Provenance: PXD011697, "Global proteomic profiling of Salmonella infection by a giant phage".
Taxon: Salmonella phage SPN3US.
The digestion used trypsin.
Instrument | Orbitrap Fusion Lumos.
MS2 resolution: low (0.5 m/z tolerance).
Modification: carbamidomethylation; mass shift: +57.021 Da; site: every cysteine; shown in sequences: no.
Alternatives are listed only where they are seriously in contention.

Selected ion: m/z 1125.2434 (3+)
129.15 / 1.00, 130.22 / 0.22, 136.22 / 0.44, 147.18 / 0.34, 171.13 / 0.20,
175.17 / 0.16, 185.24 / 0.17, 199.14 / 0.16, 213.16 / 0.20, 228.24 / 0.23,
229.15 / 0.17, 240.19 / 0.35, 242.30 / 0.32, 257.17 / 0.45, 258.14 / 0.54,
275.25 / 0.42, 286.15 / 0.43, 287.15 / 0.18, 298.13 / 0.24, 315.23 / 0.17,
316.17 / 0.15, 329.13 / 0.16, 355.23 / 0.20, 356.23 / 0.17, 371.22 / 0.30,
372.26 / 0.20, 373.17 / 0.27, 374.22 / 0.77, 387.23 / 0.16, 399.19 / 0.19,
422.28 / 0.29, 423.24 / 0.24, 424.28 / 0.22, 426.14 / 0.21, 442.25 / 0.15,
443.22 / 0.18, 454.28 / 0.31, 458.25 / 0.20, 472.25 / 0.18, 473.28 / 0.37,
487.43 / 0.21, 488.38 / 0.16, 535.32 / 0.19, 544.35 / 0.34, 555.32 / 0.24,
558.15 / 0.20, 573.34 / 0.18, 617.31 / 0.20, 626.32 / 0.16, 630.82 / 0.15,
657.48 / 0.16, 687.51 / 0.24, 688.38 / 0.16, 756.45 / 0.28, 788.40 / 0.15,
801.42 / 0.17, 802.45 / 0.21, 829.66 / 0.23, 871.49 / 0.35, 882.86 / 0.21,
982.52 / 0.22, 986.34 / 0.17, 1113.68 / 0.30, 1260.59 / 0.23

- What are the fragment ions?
  * 129.15 = y1-H2O
* 136.22 = Imm-Y
* 147.18 = y1
* 242.30 = b2
* 257.17 = y2-H2O
* 258.14 = y2-NH3
* 275.25 = y2
* 371.22 = b3
* 374.22 = y3
* 454.28 = b4-H2O
* 472.25 = b4
* 473.28 = y4
* 535.32 = y14 3+
* 544.35 = y5
* 555.32 = b5-H2O
* 573.34 = b5
* 630.82 = y11 2+
* 657.48 = y6
* 687.51 = y12 2+ or b6
* 756.45 = y7
* 801.42 = b7
* 802.45 = y14 2+
* 829.66 = b14 2+
* 871.49 = y8
* 986.34 = b9
* 1113.68 = y10
* 1260.59 = y11

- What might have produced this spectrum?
  LKETTNNGQEDYYTITELFNKDVLAVVQK
ID confidence: 0.99
Other contenders: nothing close

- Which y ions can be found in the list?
  y1, y2, y3, y4, y5, y6, y7, y8, y10, y11 and y14.